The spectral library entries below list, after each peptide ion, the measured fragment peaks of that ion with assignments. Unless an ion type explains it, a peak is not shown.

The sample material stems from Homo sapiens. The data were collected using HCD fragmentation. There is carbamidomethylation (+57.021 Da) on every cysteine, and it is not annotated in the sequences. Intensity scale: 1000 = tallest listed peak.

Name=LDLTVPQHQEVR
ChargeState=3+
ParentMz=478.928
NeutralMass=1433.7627
#peak_mz | Abund | Ion
110.072 | 38 | H immonium
175.119 | 36 | y1
197.129 | 101 | internal-VP
201.124 | 359 | a2
215.139 | 99 | internal-LT
226.119 | 144 | internal-PQ
229.118 | 317 | b2
274.186 | 173 | y2
312.155 | 206 | internal-DLT-18
330.166 | 139 | internal-DLT
334.678 | 96 | y5^2
363.178 | 30 | internal-PQH
389.702 | 38 | y6-18^2
390.196 | 87 | y6-17^2
447.232 | 1000 | y7^2
496.768 | 210 | y8^2
531.285 | 123 | y4
547.293 | 30 | y9^2
603.837 | 143 | y10^2
652.340 | 36 | y11-18^2
661.342 | 78 | y11^2
668.346 | 349 | y5
796.404 | 81 | y6
893.458 | 933 | y7
//
How sure: firm, 99%

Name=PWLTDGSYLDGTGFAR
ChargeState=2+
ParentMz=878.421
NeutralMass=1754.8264
#peak_mz | Abund | Ion
136.076 | 35 | Y immonium
159.092 | 108 | W immonium
175.119 | 87 | y1
246.157 | 22 | y2
256.144 | 473 | a2
272.174 | 45 | internal-WL-28
284.139 | 1000 | b2
300.170 | 39 | internal-WL
397.224 | 252 | b3
450.248 | 33 | y4
498.273 | 44 | b4
595.282 | 21 | b5-18
608.315 | 396 | y6
613.299 | 100 | b5
723.345 | 117 | y7
836.427 | 128 | y8
999.484 | 93 | y9
1000.493 | 96 | y9 iso1
1086.518 | 98 | y10
1143.549 | 337 | y11
1258.566 | 214 | y12
1359.621 | 439 | y13
1360.624 | 452 | y13 iso1
1454.685 | 34 | y14-18
1472.705 | 376 | y14
//
How sure: firm, 99%

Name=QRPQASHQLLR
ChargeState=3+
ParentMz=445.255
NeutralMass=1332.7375
#peak_mz | Abund | Ion
110.072 | 814 | H immonium
175.119 | 437 | y1
226.119 | 105 | internal-PQ
268.140 | 203 | b2-17
271.177 | 110 | y2-17
285.167 | 152 | b2
288.204 | 185 | y2
333.706 | 305 | y5^2
401.288 | 497 | y3
403.207 | 107 | b7^2
439.251 | 206 | precursor-18^3
439.580 | 486 | precursor-17^3
467.237 | 180 | b8^2
510.280 | 163 | b4
512.322 | 233 | y4-17
525.298 | 153 | y9^2
529.347 | 1000 | y4
553.322 | 146 | a5
581.317 | 231 | b5
640.354 | 181 | a6
650.340 | 219 | b6-18
666.406 | 338 | y5
668.347 | 480 | b6
753.436 | 168 | y6
805.406 | 136 | b7
824.476 | 115 | y7
//
How sure: firm, 99%

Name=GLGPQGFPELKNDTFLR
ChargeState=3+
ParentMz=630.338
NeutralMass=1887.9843
#peak_mz | Abund | Ion
120.081 | 208 | F immonium
127.087 | 288 | internal-GP-28
143.118 | 591 | a2
155.082 | 199 | internal-GP
171.113 | 228 | b2
175.119 | 187 | y1
199.108 | 85 | internal-PE-28
226.119 | 203 | internal-PQ
227.103 | 283 | internal-PE
228.134 | 87 | b3
283.141 | 177 | internal-GPQ
430.210 | 110 | internal-PQGF
447.247 | 125 | y7^2
503.789 | 229 | y8^2
536.321 | 394 | y4
554.628 | 343 | y14^3
616.837 | 1000 | y10^2
639.332 | 82 | b7-18
651.347 | 201 | y5
690.371 | 156 | y11^2
718.882 | 585 | y12^2
765.390 | 819 | y6
773.906 | 119 | y13-18^2
774.399 | 458 | y13-17^2
782.911 | 186 | y13^2
831.438 | 112 | y14^2
859.948 | 271 | y15^2
893.486 | 390 | y7
1006.570 | 242 | y8
1135.615 | 83 | y9
1232.667 | 610 | y10
//
How sure: firm, 99%